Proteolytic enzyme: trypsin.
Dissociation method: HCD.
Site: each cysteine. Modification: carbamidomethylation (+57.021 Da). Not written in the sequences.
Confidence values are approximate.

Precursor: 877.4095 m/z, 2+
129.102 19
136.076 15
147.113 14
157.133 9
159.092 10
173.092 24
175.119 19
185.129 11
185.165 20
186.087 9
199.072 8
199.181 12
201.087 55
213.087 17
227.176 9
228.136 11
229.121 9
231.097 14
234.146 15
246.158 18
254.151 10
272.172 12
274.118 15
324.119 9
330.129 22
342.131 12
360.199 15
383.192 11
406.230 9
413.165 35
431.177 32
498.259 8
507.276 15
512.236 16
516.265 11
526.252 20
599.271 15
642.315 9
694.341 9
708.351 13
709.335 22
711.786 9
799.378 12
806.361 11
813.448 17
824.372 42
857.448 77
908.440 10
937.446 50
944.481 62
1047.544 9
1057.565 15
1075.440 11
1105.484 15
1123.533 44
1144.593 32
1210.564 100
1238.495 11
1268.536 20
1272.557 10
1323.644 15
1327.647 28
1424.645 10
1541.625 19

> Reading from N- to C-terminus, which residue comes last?
Lysine, i.e. K.

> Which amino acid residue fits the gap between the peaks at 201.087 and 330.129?
The peaks are 129.042 apart, matching glutamate (E) with residue mass 129.043.

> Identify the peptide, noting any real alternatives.
AEETISWLDSN[Deamidated]TTASK - very likely

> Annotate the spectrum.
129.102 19 y1-H2O
136.076 15 unassigned
147.113 14 y1
157.133 9 unassigned
159.092 10 imm W
173.092 24 a2
175.119 19 unassigned
185.129 11 unassigned
185.165 20 unassigned
186.087 9 unassigned
199.072 8 unassigned
199.181 12 unassigned
201.087 55 b2
213.087 17 internal ET-H2O
227.176 9 unassigned
228.136 11 unassigned
229.121 9 internal LD
231.097 14 internal ET
234.146 15 y2
246.158 18 unassigned
254.151 10 unassigned
272.172 12 unassigned
274.118 15 internal SW
324.119 9 unassigned
330.129 22 b3
342.131 12 unassigned
360.199 15 unassigned
383.192 11 unassigned
406.230 9 y4
413.165 35 b4-H2O
431.177 32 b4
498.259 8 unassigned
507.276 15 y5
512.236 16 unassigned
516.265 11 unassigned
526.252 20 b5-H2O
599.271 15 unassigned
642.315 9 unassigned
694.341 9 unassigned
708.351 13 unassigned
709.335 22 y7
711.786 9 unassigned
799.378 12 unassigned
806.361 11 y8-H2O
813.448 17 unassigned
824.372 42 y8
857.448 77 unassigned
908.440 10 unassigned
937.446 50 y9
944.481 62 unassigned
1047.544 9 unassigned
1057.565 15 unassigned
1075.440 11 unassigned
1105.484 15 unassigned
1123.533 44 y10
1144.593 32 unassigned
1210.564 100 y11
1238.495 11 unassigned
1268.536 20 unassigned
1272.557 10 unassigned
1323.644 15 y12
1327.647 28 unassigned
1424.645 10 unassigned
1541.625 19 unassigned